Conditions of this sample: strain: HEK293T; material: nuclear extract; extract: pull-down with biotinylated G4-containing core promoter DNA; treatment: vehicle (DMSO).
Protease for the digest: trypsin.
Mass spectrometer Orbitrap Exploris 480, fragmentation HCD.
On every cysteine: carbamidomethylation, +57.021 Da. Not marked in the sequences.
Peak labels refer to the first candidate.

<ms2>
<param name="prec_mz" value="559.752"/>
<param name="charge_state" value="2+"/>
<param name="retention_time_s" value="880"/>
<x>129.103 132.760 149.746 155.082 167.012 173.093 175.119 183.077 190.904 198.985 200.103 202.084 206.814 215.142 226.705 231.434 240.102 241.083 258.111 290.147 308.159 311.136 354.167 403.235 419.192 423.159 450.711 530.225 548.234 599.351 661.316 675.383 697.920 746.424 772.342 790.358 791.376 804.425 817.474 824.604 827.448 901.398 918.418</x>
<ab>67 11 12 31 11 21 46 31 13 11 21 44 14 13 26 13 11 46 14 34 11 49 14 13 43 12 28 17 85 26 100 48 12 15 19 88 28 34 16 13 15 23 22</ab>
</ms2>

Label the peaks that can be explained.
175.119 -> y1, 290.147 -> y2, 419.192 -> y3, 548.234 -> y4, 661.316 -> y5, 790.358 -> y6, 918.418 -> y7, 530.225 -> y4-H2O, 772.342 -> y6-H2O, 901.398 -> y7-NH3, 450.711 -> y7-H2O^2, 183.077 -> b2-H2O, 311.136 -> b3-H2O, 173.093 -> a2, 200.103 -> int. AQ, 258.111 -> int. QE

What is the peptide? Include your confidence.
EAQELEEDR
Posterior probability: 0.99
Also possible: -

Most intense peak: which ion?
The ion at m/z 661.316 is y5, corresponding to the last 5 residues (LEEDR), charge 1+.

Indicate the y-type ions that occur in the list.
y1, y2, y3, y4, y5, y6 and y7.

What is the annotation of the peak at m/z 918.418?
The ion at m/z 918.418 is y7, corresponding to the last 7 residues (QELEEDR), charge 1+.

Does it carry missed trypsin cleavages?
No, none.